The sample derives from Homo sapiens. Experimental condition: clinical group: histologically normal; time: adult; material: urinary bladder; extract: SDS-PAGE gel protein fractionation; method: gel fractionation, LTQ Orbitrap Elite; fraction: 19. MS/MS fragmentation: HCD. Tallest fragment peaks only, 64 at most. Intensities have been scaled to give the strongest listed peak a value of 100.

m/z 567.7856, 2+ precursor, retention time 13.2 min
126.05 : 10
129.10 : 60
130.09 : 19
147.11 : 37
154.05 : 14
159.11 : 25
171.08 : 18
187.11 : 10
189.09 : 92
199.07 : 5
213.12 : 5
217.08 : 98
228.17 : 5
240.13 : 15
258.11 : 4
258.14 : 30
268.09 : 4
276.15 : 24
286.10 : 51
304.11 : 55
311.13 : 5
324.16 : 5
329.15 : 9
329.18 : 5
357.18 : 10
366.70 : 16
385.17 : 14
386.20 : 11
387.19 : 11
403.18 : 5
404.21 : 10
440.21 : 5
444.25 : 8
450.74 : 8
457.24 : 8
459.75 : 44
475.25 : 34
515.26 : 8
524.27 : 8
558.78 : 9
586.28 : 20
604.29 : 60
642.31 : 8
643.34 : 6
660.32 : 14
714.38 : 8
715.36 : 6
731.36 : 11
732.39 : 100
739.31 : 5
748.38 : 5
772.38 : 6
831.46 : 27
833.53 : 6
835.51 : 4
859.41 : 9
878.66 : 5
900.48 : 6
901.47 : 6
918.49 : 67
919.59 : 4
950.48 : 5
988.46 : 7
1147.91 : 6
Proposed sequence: SESVKEAQEK [very strong]
Molecular formula: C46H79N13O20 | Calculated monoisotopic mass: 1133.5564 Da | Intensity explained: 89% | Protein: Tropomyosin beta chain (TPM2, P07951) | Residues: 61-70 | Protein's organism: Homo sapiens | Observed mass: 1133.557 Da | Residues the ladder does not order: none
Peak annotations:
126.05 : 10 <unassigned>
129.10 : 60 <y1-18>
130.09 : 19 <y1-17>
147.11 : 37 <y1>
154.05 : 14 <unassigned>
159.11 : 25 <internal SV-28>
171.08 : 18 <unassigned>
187.11 : 10 <internal SV>
189.09 : 92 <a2>
199.07 : 5 <b2-18>
213.12 : 5 <unassigned>
217.08 : 98 <b2>
228.17 : 5 <internal VK>
240.13 : 15 <unassigned>
258.11 : 4 <internal QE>
258.14 : 30 <y2-18>
268.09 : 4 <unassigned>
276.15 : 24 <y2>
286.10 : 51 <b3-18>
304.11 : 55 <b3>
311.13 : 5 <internal EAQ-18>
324.16 : 5 <unassigned>
329.15 : 9 <internal EAQ>
329.18 : 5 <internal KEA>
357.18 : 10 <b7-18(2+)>
366.70 : 16 <y6(2+)>
385.17 : 14 <b4-18>
386.20 : 11 <y3-18>
387.19 : 11 <y3-17>
403.18 : 5 <b4>
404.21 : 10 <y3>
440.21 : 5 <unassigned>
444.25 : 8 <internal ESVK>
450.74 : 8 <y8-18(2+)>
457.24 : 8 <y4-18>
459.75 : 44 <y8(2+)>
475.25 : 34 <y4>
515.26 : 8 <unassigned>
524.27 : 8 <y9(2+)>
558.78 : 9 <prec-18(2+)>
586.28 : 20 <y5-18>
604.29 : 60 <y5>
642.31 : 8 <b6-18>
643.34 : 6 <unassigned>
660.32 : 14 <b6>
714.38 : 8 <y6-18>
715.36 : 6 <y6-17>
731.36 : 11 <b7>
732.39 : 100 <y6>
739.31 : 5 <unassigned>
748.38 : 5 <unassigned>
772.38 : 6 <unassigned>
831.46 : 27 <y7>
833.53 : 6 <unassigned>
835.51 : 4 <unassigned>
859.41 : 9 <b8>
878.66 : 5 <unassigned>
900.48 : 6 <y8-18>
901.47 : 6 <y8-17>
918.49 : 67 <y8>
919.59 : 4 <unassigned>
950.48 : 5 <unassigned>
988.46 : 7 <b9>
1147.91 : 6 <unassigned>